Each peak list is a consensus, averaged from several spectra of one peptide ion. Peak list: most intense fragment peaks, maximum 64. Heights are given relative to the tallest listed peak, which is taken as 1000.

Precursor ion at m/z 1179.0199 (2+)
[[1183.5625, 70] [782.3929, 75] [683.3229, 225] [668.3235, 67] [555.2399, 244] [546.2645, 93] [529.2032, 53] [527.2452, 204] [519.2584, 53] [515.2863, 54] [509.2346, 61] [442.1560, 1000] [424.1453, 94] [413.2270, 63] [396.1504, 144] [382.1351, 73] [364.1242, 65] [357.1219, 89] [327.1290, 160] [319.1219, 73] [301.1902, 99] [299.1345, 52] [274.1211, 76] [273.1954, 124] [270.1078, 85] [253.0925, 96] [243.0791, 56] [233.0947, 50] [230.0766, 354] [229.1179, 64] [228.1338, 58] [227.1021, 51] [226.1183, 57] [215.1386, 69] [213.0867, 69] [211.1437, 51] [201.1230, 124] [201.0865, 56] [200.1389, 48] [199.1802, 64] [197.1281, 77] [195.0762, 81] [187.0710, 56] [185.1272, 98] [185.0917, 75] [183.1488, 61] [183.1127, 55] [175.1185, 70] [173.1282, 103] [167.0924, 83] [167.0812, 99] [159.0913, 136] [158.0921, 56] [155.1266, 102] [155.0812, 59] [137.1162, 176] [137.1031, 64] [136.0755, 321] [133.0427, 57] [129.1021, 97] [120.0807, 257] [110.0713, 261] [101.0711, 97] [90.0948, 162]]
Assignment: QTGGDILC[+39.9949]WQGAC[+57.0215]IVHDEFK[+39.9949], 60%
Identified fragments:
[[1183.5625, 70][?] [782.3929, 75][?] [683.3229, 225][?] [668.3235, 67][b7-NH3] [555.2399, 244][b6-NH3] [546.2645, 93][?] [529.2032, 53][internal HDEF] [527.2452, 204][?] [519.2584, 53][?] [515.2863, 54][?] [509.2346, 61][?] [442.1560, 1000][b5-NH3] [424.1453, 94][?] [413.2270, 63][?] [396.1504, 144][?] [382.1351, 73][internal HDE] [364.1242, 65][internal HDE-H2O] [357.1219, 89][?] [327.1290, 160][b4-NH3] [319.1219, 73][?] [301.1902, 99][?] [299.1345, 52][?] [274.1211, 76][?] [273.1954, 124][?] [270.1078, 85][b3-NH3] [253.0925, 96][?] [243.0791, 56][?] [233.0947, 50][?] [230.0766, 354][internal GGD] [229.1179, 64][?] [228.1338, 58][?] [227.1021, 51][?] [226.1183, 57][?] [215.1386, 69][?] [213.0867, 69][b2-NH3] [211.1437, 51][?] [201.1230, 124][?] [201.0865, 56][?] [200.1389, 48][?] [199.1802, 64][?] [197.1281, 77][?] [195.0762, 81][?] [187.0710, 56][?] [185.1272, 98][?] [185.0917, 75][?] [183.1488, 61][?] [183.1127, 55][?] [175.1185, 70][?] [173.1282, 103][?] [167.0924, 83][?] [167.0812, 99][?] [159.0913, 136][Imm-W] [158.0921, 56][?] [155.1266, 102][?] [155.0812, 59][?] [137.1162, 176][?] [137.1031, 64][?] [136.0755, 321][?] [133.0427, 57][Imm-C(cam)] [129.1021, 97][?] [120.0807, 257][Imm-F] [110.0713, 261][Imm-H] [101.0711, 97][a1] [90.0948, 162][?]]

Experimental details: Sample: Escherichia coli. Fragmentation used: HCD.